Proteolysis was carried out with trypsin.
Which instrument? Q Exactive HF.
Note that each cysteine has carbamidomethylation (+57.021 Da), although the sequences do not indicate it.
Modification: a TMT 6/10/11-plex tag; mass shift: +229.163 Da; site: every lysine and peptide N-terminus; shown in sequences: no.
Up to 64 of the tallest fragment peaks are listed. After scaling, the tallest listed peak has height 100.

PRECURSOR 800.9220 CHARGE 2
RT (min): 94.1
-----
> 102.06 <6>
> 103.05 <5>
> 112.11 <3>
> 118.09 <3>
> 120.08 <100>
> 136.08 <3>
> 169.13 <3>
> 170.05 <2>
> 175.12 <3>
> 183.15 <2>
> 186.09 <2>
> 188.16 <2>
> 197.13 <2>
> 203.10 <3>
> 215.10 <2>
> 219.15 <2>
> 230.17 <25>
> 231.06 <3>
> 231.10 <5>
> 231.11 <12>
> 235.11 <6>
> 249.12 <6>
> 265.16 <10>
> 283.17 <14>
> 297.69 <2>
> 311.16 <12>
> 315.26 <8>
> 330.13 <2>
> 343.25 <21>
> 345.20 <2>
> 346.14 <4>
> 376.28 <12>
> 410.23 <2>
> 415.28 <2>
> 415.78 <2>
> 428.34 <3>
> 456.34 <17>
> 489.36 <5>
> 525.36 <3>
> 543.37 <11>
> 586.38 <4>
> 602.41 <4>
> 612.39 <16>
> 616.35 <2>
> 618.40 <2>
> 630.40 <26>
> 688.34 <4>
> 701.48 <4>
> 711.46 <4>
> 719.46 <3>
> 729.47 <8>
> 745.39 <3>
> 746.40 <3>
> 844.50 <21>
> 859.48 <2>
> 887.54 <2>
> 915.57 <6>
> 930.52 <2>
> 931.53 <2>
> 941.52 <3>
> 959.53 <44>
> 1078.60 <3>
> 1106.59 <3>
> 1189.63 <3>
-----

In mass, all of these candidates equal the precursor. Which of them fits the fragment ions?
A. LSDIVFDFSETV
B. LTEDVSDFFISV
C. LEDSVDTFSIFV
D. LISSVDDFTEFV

The answer is D, LISSVDDFTEFV.

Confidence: confident, 99%
Matched peaks: 118.09 is y1, 265.16 is y2, 343.25 is b1, 456.34 is b2, 543.37 is b3, 630.40 is b4, 729.47 is b5, 844.50 is b6, 959.53 is b7, 1106.59 is b8, 525.36 is b3-H2O, 612.39 is b4-H2O, 711.46 is b5-H2O, 941.52 is b7-H2O, 1189.63 is b9-H2O, 315.26 is a1, 428.34 is a2, 602.41 is a4, 701.48 is a5, 931.53 is a7, 1078.60 is a8, 203.10 is internal-TE-CO, 215.10 is internal-VD, 231.06 is internal-DD, 231.10 is internal-TE, 231.11 is internal-FT-H2O, 249.12 is internal-FT, 330.13 is internal-VDD, 102.06 is imm E, 120.08 is imm F, 230.17 is cleaved tag